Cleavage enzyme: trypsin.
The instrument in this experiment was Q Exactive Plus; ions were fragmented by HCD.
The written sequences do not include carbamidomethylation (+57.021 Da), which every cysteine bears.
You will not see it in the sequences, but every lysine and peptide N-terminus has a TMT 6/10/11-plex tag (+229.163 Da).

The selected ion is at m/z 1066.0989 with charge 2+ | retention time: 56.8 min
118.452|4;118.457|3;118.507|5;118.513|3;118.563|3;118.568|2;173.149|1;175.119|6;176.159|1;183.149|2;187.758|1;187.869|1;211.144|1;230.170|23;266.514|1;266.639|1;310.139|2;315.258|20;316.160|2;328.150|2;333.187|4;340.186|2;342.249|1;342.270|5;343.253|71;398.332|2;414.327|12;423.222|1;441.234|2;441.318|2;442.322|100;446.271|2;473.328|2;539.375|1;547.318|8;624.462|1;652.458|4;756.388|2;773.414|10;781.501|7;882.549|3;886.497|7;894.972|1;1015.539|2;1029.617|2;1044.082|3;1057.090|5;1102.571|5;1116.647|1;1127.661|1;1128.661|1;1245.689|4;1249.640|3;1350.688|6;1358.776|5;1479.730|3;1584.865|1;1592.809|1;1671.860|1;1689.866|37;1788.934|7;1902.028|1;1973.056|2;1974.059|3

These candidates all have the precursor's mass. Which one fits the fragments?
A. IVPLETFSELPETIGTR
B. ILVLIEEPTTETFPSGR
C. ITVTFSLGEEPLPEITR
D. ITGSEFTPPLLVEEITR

A, i.e. IVPLETFSELPETIGTR. b and y ions matched to peaks: 26 for A, 4 for B, 4 for C and 4 for D.

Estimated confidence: 0.99
Fragment ions: y1 at 175.119, PL-CO internal at 183.149, PL internal at 211.144, cleaved tag at 230.170, PET-H2O internal at 310.139, a1 at 315.258, y3-NH3 at 316.160, PET internal at 328.150, y3 at 333.187, PLE internal at 340.186, b1 at 343.253, a2 at 414.327, PLET internal at 441.234, b2 at 442.322, y4 at 446.271, b3 at 539.375, y5 at 547.318, a4 at 624.462, b4 at 652.458, y7-NH3 at 756.388, y7 at 773.414, b5 at 781.501, b6 at 882.549, y8 at 886.497, y16²⁺ at 894.972, y9 at 1015.539, b7 at 1029.617, precursor-H2O²⁺ at 1057.090, y10 at 1102.571, b8 at 1116.647, b9 at 1245.689, y11 at 1249.640, y12 at 1350.688, b10 at 1358.776, y13 at 1479.730, b12 at 1584.865, y14 at 1592.809, y15-H2O at 1671.860, y15 at 1689.866, y16 at 1788.934